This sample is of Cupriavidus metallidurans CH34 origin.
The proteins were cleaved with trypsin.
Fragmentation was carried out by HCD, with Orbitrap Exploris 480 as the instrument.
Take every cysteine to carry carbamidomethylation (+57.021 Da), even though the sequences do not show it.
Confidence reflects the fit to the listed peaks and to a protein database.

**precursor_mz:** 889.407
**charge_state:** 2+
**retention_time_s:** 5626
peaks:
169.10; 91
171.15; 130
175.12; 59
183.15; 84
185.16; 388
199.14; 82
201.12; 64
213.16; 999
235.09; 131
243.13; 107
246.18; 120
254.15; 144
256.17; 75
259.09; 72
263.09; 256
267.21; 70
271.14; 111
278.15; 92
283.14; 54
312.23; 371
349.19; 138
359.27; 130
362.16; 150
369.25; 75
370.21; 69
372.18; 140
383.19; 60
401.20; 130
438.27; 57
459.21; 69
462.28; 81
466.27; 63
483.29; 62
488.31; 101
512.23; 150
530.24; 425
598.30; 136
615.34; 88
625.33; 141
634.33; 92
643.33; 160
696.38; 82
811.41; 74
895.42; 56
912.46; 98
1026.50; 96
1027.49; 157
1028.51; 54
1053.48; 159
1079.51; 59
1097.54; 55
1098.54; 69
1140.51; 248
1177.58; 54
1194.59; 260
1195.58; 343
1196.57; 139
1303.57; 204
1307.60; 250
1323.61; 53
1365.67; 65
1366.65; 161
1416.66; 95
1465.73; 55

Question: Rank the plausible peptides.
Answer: MMVLYSGTTCPFSQR
Estimated probability: 99%

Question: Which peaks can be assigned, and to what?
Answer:
175.12  y1
634.33  y5
895.42  y7
1053.48  y9
1140.51  y10
1303.57  y11
1416.66  y12
263.09  b2
362.16  b3
235.09  a2

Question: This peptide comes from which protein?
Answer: Stringent starvation protein A (sspA, Q1LIC7), residues 1 to 15.

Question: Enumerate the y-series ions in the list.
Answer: y1, y5, y7, y9, y10, y11 and y12.

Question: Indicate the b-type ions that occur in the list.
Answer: b2 and b3.